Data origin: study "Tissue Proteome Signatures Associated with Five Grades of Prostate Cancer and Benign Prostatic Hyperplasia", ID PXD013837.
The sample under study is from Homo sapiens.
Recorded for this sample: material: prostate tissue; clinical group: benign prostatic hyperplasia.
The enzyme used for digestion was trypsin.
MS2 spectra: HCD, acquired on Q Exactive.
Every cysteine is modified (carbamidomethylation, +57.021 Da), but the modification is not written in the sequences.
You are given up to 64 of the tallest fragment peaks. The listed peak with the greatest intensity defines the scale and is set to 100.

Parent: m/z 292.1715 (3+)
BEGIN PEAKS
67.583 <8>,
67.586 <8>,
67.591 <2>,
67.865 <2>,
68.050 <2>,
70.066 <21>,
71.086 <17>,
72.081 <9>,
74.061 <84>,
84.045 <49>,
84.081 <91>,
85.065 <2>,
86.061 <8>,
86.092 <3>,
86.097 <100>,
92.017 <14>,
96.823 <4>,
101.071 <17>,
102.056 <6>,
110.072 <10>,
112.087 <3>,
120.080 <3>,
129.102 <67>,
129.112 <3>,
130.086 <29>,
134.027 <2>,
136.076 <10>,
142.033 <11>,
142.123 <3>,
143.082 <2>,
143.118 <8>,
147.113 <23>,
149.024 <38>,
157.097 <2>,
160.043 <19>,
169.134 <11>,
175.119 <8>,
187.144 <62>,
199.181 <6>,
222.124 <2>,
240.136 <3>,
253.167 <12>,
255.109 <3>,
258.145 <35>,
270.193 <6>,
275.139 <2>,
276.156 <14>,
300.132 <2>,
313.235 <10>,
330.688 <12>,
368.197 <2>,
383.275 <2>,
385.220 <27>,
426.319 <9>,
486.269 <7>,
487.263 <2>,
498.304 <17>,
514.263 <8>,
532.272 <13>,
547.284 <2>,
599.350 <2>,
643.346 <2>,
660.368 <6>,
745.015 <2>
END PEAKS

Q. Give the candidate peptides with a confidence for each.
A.
  TLLRDEK 0.85

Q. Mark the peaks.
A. 86.10 Imm-L/I, 84.08 Imm-K-NH3, 74.06 y1^2, 129.10 y1-H2O, 187.14 a2, 84.05 Imm-E-H2O, 258.15 y2-H2O, 130.09 y1-NH3, 385.22 internal LRD, 147.11 y1, 498.30 internal LLRD, 276.16 y2, 330.69 y5^2, 514.26 internal LRDE, 660.37 y5, 102.06 Imm-E, 112.09 Imm-R-NH3, 599.35 b5, 383.28 internal LLR, 643.35 y5-NH3, 547.28 y4

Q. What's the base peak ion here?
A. At m/z 86.097 the ion is Imm-L/I, which denotes the immonium ion of leucine or isoleucine.